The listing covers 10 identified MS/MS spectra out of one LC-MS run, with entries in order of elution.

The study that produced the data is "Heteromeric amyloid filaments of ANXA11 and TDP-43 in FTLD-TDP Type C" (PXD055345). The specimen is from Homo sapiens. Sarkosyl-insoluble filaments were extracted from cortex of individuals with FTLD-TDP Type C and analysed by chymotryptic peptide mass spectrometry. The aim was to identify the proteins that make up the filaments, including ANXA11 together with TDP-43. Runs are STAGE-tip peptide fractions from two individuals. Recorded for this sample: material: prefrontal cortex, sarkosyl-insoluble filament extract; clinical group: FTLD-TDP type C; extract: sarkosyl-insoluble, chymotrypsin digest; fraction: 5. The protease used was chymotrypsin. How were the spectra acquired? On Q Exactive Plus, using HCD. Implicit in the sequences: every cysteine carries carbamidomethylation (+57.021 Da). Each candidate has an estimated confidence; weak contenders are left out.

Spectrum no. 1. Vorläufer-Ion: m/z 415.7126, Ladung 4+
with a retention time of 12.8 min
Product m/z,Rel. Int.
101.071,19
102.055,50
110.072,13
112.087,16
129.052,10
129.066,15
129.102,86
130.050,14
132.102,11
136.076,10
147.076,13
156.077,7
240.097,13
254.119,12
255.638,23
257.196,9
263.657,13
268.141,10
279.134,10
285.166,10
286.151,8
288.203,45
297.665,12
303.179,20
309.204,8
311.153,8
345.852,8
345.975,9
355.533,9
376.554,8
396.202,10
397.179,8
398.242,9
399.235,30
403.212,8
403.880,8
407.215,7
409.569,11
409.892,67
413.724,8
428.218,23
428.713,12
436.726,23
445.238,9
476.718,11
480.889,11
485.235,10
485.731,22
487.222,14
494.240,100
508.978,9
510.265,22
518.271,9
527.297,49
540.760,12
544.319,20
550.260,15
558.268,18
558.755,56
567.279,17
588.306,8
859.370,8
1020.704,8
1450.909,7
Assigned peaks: b8²⁺ (494.240); b2²⁺ (129.102); b9²⁺ (558.755); imm(E) (102.055); y4-NH3 (527.297); y2 (288.203); y3-NH3 (399.235); b7-NH3²⁺ (428.218); b7²⁺ (436.726); b8-NH3²⁺ (485.731); y4 (544.319); imm(Q) (101.071); imm(R-NH3) (112.087); y1 (132.102); b8-H2O²⁺ (485.235); int(QR) (285.166); b2 (257.196)
Top hit: KKKDQEDDEQQRL, 99%
Molecular formula: C67H114N22O27
Mass error: -0.7 ppm
Explained intensity: 50%
Order not fixed by the main ion series: K3-D7

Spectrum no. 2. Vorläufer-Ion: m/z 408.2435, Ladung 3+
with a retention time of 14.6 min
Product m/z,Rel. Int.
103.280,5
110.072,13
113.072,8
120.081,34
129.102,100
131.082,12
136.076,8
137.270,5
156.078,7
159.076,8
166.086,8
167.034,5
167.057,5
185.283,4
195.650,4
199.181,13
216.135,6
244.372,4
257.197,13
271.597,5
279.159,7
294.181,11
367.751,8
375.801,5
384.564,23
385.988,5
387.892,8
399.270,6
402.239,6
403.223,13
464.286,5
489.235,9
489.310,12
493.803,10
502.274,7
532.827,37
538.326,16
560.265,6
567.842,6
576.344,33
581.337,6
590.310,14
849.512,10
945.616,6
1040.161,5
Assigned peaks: y9²⁺ (532.827); imm(F) (120.081); y10²⁺ (576.344); y10³⁺ (384.564); y8²⁺ (489.310); a2 (131.082); y2 (294.181); y7 (849.512); b5 (489.235); y6²⁺ (367.751); b2 (159.076); y1 (166.086); b6 (560.265); prec-H2O³⁺ (402.239)
Top hit: ASSKDAIKKKF, 99%
Molecular formula: C55H95N15O16
Mass error: +0.4 ppm
Explained intensity: 40%
Order not fixed by the main ion series: I7-K9

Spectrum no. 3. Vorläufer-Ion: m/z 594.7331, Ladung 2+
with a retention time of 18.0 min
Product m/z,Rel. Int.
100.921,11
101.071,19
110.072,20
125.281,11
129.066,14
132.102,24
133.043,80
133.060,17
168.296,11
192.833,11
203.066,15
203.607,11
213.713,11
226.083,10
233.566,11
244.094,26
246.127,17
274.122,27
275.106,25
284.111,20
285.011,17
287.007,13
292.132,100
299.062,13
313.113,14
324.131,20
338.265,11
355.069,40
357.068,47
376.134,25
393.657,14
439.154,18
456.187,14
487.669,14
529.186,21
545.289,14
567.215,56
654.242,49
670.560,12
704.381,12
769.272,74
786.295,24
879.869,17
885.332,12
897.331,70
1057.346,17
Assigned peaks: y2 (292.132); imm(C(cam)) (133.043); b7 (769.272); b8 (897.331); b5 (567.215); b6 (654.242); y2-H2O (274.122); int(DQ) (244.094); b5-H2O²⁺ (275.106); b7-H2O²⁺ (376.134); y1 (132.102); b9²⁺ (529.186); b5²⁺ (284.111); imm(H) (110.072); b3 (324.131); imm(Q) (101.071); b4 (439.154); int(SD) (203.066)
Top hit: HGEDQSDQCL, 99%
Molecular formula: C45H69N15O21S
Mass error: +0.3 ppm
Explained intensity: 61%
Order not fixed by the main ion series: H1-E3

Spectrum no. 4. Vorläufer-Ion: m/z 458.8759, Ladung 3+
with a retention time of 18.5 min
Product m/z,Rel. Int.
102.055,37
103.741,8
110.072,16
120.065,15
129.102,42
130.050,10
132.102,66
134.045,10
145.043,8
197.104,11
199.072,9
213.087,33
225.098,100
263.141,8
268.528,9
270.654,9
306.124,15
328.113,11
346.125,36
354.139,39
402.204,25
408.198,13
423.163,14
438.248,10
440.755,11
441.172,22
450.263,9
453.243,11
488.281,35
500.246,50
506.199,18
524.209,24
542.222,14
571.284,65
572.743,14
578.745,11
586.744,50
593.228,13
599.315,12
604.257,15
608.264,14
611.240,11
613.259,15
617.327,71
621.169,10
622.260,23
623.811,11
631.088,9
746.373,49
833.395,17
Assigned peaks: b2 (225.098); y5 (617.327); y1 (132.102); b10²⁺ (586.744); y6 (746.373); b3 (354.139); imm(E) (102.055); int(SEE) (346.125); y4 (488.281); b5-H2O (524.209); b11²⁺ (622.260); b4 (441.172); y7 (833.395); imm(H) (110.072); b11-H2O²⁺ (613.259); b6-H2O²⁺ (306.124); b5 (542.222); b4-H2O (423.163); y7-H2O²⁺ (408.198); y5-H2O (599.315); b6-H2O (611.240); int(SEE-H2O) (328.113); a2 (197.104)
Top hit: SHESTSEEREAL, 99%
Molecular formula: C54H87N17O25
Mass error: -0.0 ppm
Explained intensity: 60%
Order not fixed by the main ion series: S1-H2, R9-E10

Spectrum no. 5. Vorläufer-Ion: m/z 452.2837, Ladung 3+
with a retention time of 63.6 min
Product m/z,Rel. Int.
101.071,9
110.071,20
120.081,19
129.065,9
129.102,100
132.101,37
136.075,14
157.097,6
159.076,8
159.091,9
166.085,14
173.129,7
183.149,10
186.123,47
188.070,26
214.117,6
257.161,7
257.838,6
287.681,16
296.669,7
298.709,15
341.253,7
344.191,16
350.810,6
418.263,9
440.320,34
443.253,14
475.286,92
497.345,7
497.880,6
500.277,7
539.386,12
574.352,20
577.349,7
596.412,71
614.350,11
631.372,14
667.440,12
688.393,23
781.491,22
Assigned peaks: int(VG-CO) (129.102); y5 (475.286); b6 (596.412); int(GK) (186.123); y1 (132.101); b4 (440.320); y8 (688.393); b9 (781.491); y6 (574.352); y6²⁺ (287.681); int(GKSA) (344.191); b6²⁺ (298.709); y7 (631.372); b5 (539.386); b7 (667.440); y7-NH3 (614.350); int(GA-CO) (101.071); y4 (418.263); int(GA) (129.065); int(SA) (159.076); b3 (341.253); int(GGV) (214.117); int(VG) (157.097)
Top hit: KLVVVGAGGVGKSAL, 99%
Molecular formula: C61H111N17O17
Mass error: -3.8 ppm
Explained intensity: 76%
Order not fixed by the main ion series: K1-V3, K12-A14

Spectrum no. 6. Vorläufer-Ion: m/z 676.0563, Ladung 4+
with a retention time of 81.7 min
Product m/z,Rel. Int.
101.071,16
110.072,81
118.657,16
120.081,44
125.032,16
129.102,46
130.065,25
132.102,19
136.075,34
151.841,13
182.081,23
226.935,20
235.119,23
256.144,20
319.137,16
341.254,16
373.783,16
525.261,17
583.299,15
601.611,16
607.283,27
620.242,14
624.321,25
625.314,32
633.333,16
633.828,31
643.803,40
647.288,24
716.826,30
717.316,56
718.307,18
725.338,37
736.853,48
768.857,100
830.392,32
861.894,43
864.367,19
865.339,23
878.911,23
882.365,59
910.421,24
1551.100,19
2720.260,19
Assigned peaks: y14²⁺ (768.857); imm(H) (110.072); b8 (882.365); y14-CH4SO²⁺ (736.853); imm(F) (120.081); y15²⁺ (861.894); y13²⁺ (725.338); y13-NH3²⁺ (716.826); y16³⁺ (607.283); y16²⁺ (910.421); y11²⁺ (647.288); b8-NH3 (865.339); y1 (132.102); b8-H2O (864.367); y9²⁺ (525.261); a1 (101.071)
Top hit: QAEHGPDFPWSVGEDM(+15.99)SADGRRQL, 90%
Molecular formula: C114H169N35O40S
Mass error: -1.0 ppm
Explained intensity: 49%
Order not fixed by the main ion series: Q1-F8, V12-G13, E14-D15, M16-Q23

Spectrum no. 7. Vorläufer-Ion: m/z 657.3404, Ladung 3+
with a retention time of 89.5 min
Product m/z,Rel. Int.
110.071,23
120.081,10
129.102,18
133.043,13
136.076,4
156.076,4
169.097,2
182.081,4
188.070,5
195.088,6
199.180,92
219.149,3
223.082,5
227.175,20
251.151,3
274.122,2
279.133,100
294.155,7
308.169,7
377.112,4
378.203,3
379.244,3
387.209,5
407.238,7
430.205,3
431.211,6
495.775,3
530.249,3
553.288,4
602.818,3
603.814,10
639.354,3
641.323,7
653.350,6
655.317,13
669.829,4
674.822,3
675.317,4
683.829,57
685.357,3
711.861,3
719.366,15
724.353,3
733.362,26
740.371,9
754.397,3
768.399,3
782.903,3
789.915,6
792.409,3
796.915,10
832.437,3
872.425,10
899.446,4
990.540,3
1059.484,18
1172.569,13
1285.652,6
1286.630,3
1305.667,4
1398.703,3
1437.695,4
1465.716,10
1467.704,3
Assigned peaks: y2 (279.133); a2 (199.180); y14-NH3²⁺ (733.362); imm(H) (110.071); b2 (227.175); imm(C(cam)) (133.043); b15²⁺ (796.915); y16²⁺ (872.425); int(IHG) (308.169); int(IHGV) (407.238); int(HGV) (294.155); int(HG) (195.088); b12 (1285.652); b3 (387.209); imm(Y) (136.076); int(CTD) (377.112); y1 (182.081); y15²⁺ (792.409); int(IH) (251.151); b14²⁺ (768.399); y6 (685.357); y3 (378.203); int(IC) (274.122)
Top hit: LICTDVAARGIDIHGVPY, 90%
Molecular formula: C87H140N24O26S
Mass error: -4.9 ppm
Explained intensity: 56%
Order not fixed by the main ion series: T4-D12, I13-H14

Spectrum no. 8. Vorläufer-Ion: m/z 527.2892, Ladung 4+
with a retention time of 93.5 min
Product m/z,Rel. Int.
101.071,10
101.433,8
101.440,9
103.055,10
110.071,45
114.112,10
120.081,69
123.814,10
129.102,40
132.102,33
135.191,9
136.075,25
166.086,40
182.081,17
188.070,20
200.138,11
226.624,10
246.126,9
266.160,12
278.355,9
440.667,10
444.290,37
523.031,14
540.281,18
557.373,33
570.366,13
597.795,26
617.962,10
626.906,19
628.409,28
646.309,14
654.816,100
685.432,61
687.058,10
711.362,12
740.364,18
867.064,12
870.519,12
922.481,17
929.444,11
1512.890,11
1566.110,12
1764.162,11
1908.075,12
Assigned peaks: b12²⁺ (654.816); y7 (685.432); imm(H) (110.071); y4 (444.290); y5 (557.373); y1 (132.102); y6 (628.409); b11²⁺ (597.795); b10²⁺ (540.281); b12-NH3²⁺ (646.309); prec-NH3⁴⁺ (523.031); b13²⁺ (711.362); b2 (266.160)
Top hit: HKSLERAEAGDNLGALVRGL, 90%
Molecular formula: C89H152N30O29
Mass error: -3.1 ppm
Explained intensity: 47%
Order not fixed by the main ion series: H1-K2, S3-G10, V17-G19

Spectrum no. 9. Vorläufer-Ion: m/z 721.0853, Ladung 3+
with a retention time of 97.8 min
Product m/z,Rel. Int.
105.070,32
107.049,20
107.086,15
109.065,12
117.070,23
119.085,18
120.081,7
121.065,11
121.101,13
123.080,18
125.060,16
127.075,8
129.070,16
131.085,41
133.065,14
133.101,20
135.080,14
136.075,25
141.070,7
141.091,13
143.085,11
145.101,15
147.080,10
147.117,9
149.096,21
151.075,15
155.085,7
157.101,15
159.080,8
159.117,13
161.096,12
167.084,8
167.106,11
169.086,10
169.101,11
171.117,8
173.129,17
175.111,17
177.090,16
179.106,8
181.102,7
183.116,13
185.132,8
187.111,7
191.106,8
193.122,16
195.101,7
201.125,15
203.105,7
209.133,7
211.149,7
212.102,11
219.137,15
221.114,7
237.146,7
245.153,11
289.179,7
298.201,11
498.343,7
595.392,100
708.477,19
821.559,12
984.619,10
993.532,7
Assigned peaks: y5 (595.392); imm(Y) (136.075); y6 (708.477); a2 (173.129); b2 (201.125); b2-H2O (183.116); y7 (821.559); y5²⁺ (298.201); y8 (984.619); y4 (498.343); b10 (993.532)
Top hit: SISGLNPLPNPSYLLPPRIL, 90%
Molecular formula: C101H165N25O27
Mass error: +1.6 ppm
Explained intensity: 26%
Order not fixed by the main ion series: S1-I2, S3-N10, P11-S12, P17-L20

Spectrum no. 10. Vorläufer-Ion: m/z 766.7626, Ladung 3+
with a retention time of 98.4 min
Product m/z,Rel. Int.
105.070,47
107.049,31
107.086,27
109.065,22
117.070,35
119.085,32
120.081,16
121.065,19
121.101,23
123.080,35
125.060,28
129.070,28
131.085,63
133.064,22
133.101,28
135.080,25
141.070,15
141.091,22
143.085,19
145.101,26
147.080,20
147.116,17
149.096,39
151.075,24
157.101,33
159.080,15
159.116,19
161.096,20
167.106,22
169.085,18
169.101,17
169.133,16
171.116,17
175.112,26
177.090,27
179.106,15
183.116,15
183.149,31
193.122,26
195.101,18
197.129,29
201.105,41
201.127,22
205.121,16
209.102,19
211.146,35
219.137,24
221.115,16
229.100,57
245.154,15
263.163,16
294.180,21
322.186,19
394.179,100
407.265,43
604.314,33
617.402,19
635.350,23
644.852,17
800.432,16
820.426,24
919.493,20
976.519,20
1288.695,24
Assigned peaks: y3 (394.179); y5 (604.314); b13 (1288.695); b8 (820.426); b6 (635.350); b10 (976.519); b9 (919.493); b2 (209.102); b3 (322.186); b13²⁺ (644.852); imm(F) (120.081); y7 (800.432)
Top hit: AHLVDVGQVGVNVPIPVPLPMF, 90%
Molecular formula: C108H172N26O27S
Mass error: +2.3 ppm
Explained intensity: 20%
Order not fixed by the main ion series: A1-H2, V4-V6, G7-Q8, V11-V13, P14-I15, P16-V17, P18-L19, P20-F22